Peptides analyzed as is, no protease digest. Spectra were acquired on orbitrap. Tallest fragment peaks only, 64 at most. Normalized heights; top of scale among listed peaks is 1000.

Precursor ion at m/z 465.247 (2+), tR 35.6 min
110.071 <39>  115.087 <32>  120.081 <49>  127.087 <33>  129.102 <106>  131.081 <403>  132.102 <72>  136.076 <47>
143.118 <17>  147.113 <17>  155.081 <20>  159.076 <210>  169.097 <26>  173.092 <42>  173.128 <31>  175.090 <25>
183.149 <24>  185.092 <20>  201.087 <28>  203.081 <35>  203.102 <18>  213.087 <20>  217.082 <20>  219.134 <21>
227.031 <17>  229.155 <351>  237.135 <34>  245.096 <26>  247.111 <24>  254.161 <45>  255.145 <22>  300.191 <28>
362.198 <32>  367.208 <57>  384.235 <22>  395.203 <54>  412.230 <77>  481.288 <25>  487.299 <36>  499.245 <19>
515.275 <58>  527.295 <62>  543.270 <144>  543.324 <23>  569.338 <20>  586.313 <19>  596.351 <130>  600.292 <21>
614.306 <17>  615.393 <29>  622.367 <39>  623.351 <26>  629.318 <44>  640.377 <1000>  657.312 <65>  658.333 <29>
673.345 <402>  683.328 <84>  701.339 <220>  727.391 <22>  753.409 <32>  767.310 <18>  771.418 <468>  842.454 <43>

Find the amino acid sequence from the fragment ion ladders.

Precursor m/z = 465.247, charge = 2+, neutral mass = 928.479 Da.

y ladder, read from the C-terminal end, beginning with water plus a proton (19.018):
y1 132.102: +113.084 = L/I
y2 229.155: +97.053 = P
y 543.324: +314.169 = a gap, perhaps K + W
y 640.377: +97.053 = P
y 771.418: +131.041 = M
y 842.454: +71.036 = A
MH+ exceeds the last y ion by 87.03, corresponding to S

Starting from a proton (1.007), the b series reads from the N-terminus:
b2 159.076: +158.069 = a gap, perhaps A + S, or G + T
b 543.270: +384.194 = a stretch that the mass alone does not identify
b 600.292: +57.022 = G
b 701.339: +101.047 = T
What remains between the final b ion and the whole peptide (MH+, less water)? 210.14 = a gap, perhaps L/I + P

Given the precursor mass, the b ion at 543.270 and the y ion at 543.324 break bonds that are 156.10 apart: R

It matches SAMPRGTPL, which is 928.480 Da by calculation. These steps cannot tell L from I.

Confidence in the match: 99%
Marked peaks: 132.102 [y1]; 229.155 [y2]; 543.324 [y5]; 640.377 [y6]; 771.418 [y7]; 842.454 [y8]; 159.076 [b2]; 543.270 [b5]; 600.292 [b6]; 701.339 [b7]; 622.367 [y6-H2O]; 623.351 [y6-NH3]; 753.409 [y7-H2O]; 683.328 [b7-H2O]; 131.081 [a2]; 515.275 [a5]; 673.345 [a7]; 254.161 [PR internal]; 412.230 [PRGT internal]